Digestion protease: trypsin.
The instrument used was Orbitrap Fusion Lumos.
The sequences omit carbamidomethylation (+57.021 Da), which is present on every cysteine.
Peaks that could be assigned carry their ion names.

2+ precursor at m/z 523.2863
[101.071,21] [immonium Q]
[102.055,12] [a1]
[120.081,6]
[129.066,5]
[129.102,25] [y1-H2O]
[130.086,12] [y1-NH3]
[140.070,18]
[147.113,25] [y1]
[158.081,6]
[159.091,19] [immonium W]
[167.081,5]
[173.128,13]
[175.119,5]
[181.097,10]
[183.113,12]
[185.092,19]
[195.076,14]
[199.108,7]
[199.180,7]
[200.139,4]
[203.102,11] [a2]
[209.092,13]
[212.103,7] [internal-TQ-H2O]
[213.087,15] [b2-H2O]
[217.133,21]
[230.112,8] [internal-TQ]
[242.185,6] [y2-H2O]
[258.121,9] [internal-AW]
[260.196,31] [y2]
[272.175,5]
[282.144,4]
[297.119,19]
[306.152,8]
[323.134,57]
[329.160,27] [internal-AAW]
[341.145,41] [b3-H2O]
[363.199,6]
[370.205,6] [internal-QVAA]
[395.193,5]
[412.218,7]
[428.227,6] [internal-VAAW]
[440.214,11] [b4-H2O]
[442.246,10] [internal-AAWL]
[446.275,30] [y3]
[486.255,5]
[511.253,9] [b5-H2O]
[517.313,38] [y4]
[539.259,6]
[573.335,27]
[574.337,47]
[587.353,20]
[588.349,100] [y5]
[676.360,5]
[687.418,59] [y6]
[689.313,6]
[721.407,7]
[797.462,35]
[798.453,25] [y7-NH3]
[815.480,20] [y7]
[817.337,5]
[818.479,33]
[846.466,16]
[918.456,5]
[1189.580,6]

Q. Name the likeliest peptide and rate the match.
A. ETQVAAWLK [confident, 99%]